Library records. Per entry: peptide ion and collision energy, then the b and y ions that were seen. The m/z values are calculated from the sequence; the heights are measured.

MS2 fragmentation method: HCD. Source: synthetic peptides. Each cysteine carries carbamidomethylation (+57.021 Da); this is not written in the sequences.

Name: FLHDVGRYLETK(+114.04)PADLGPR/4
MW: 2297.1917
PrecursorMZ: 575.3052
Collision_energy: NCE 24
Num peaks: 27
175.119 2 y1+
261.160 7 b2+
272.172 4 y2+
329.193 23 y3+
363.201 52 y7++
398.219 9 b3+
442.277 31 y4+
484.270 4 y8++
513.246 5 b4+
525.276 29 b12+++
551.296 4 b9++
557.304 43 y5+
557.626 9 b13+++
581.306 30 b14+++
595.992 4 y15+++
612.314 3 b5+
615.817 14 b10++
619.648 20 b15+++
628.341 13 y6+
634.334 5 y16+++
657.343 28 b16+++
666.341 23 b11++
680.020 38 y17+++
717.715 6 y18+++
725.394 100 y7+
787.410 23 b12++
871.455 2 b14++

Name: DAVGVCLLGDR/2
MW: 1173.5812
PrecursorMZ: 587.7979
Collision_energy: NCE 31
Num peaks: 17
175.119 10 y1+
187.071 31 b2+
286.140 11 b3+
290.146 2 y2+
343.161 21 b4+
347.167 18 y3+
367.187 4 y6++
416.721 2 y7++
442.230 3 b5+
460.251 15 y4+
494.766 5 y9++
573.336 15 y5+
715.344 2 b7+
733.366 65 y6+
832.435 15 y7+
889.456 100 y8+
988.524 9 y9+

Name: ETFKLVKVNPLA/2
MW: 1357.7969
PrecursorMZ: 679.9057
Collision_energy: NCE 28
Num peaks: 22
203.139 6 y2+
231.098 17 b2+
300.192 100 y3+
378.166 6 b3+
414.235 28 y4+
491.326 11 y9++
506.261 11 b4+
513.303 11 y5+
530.313 11 b9++
564.861 28 y10++
578.840 28 b10++
615.384 22 y11++
619.345 33 b5+
635.382 72 b11++
641.398 39 y6+
718.413 44 b6+
740.466 50 y7+
853.551 56 y8+
945.577 17 b8+
981.646 22 y9+
1059.620 50 b9+
1128.714 11 y10+

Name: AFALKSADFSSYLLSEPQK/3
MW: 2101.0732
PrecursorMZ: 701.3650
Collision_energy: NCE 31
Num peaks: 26
147.113 6 y1+
219.113 14 b2+
275.171 3 y2+
290.150 12 b3+
372.224 59 y3+
403.234 4 b4+
476.250 4 b9++
501.267 10 y4+
531.329 1 b5+
563.282 1 b11++
588.299 46 y5+
618.361 2 b6+
701.383 100 y6+
804.425 13 b8+
814.467 32 y7+
850.430 3 y15++
914.462 1 b17++
942.491 3 y17++
951.493 7 b9+
977.530 10 y8+
1038.526 4 b10+
1064.562 6 y9+
1125.557 13 b11+
1151.594 2 y10+
1288.621 9 b12+
1401.705 2 b13+

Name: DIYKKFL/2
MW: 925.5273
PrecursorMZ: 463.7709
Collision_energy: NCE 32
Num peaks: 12
132.102 30 y1+
229.118 41 b2+
279.170 24 y2+
349.715 37 y5++
392.182 8 b3+
398.224 7 b6++
406.257 20 y6++
407.265 78 y3+
535.360 56 y4+
648.372 14 b5+
698.424 100 y5+
795.440 13 b6+

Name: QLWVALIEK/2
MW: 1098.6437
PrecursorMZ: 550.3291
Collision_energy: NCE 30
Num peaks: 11
147.113 16 y1+
242.150 21 b2+
276.155 24 y2+
389.239 24 y3+
428.229 8 b3+
429.758 7 y7++
502.324 23 y4+
573.361 95 y5+
672.429 75 y6+
858.508 100 y7+
971.592 5 y8+